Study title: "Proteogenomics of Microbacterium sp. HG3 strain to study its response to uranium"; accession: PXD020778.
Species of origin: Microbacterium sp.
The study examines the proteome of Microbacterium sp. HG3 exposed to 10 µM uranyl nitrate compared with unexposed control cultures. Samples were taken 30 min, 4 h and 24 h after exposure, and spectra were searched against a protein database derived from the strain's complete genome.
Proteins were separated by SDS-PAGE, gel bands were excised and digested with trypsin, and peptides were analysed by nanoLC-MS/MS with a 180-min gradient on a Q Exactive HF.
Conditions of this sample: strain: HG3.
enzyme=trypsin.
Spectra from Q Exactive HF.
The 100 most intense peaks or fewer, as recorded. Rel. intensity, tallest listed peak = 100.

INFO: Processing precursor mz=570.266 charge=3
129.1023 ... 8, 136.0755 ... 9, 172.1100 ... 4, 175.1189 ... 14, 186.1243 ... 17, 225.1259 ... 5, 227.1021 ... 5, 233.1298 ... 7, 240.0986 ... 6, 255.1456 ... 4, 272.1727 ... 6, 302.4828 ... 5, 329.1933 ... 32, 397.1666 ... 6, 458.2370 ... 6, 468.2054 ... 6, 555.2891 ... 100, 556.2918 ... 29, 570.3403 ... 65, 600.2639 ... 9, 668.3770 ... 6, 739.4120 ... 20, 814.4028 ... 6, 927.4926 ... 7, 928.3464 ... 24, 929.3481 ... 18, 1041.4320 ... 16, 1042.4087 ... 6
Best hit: MQHATDDELLPEGPR
Certainty: likely
Next best: M[+15.9949]QHAADEELLPEGPR - long shot
Fragment assignments under the best match:
175.1189: y1
227.1021: internal-PE
255.1456: y2-NH3
272.1727: y2
329.1933: y3
397.1666: b3
458.2370: y4
468.2054: b4
555.2891: y5
556.2918: y5 isotope
668.3770: y6
928.3464: b8
929.3481: b8 isotope
1041.4320: b9